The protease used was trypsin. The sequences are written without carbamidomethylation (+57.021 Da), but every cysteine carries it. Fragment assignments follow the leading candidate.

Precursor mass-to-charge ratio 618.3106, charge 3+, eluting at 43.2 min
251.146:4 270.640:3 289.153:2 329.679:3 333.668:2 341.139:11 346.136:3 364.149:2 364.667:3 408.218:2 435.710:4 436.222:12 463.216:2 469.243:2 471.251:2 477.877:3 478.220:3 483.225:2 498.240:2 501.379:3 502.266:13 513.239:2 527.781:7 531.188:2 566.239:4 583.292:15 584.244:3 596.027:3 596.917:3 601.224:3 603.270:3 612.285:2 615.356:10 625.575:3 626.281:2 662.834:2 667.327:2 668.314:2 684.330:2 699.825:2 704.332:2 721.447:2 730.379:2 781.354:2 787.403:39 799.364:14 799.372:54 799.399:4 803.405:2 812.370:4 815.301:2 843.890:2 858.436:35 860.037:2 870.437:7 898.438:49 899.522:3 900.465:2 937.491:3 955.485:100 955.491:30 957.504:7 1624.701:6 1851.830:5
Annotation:
502.266  y5+
615.356  y6+
730.379  y7+
787.403  y8+
858.436  y9+
955.491  y10+
527.781  y11++
251.146  b2+
436.222  b4+
583.292  b5+
684.330  b6+
799.372  b7+
898.438  b8+
498.240  b9++
937.491  y10-H2O+
469.243  y10-H2O++
667.327  b6-NH3+
333.668  b6-H2O++
781.354  b7-H2O+
870.437  a8+
346.136  int. FTD-H2O
364.149  int. FTD
463.216  int. FTDV
Peptide candidates:
- HIGQFTDVPAGDINVGGR - 0.99
Modifications: none | Calculated mass: 1851.9228 Da | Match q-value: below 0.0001 | Order taken from the database: H1-I2, G3-Q4, N14-R18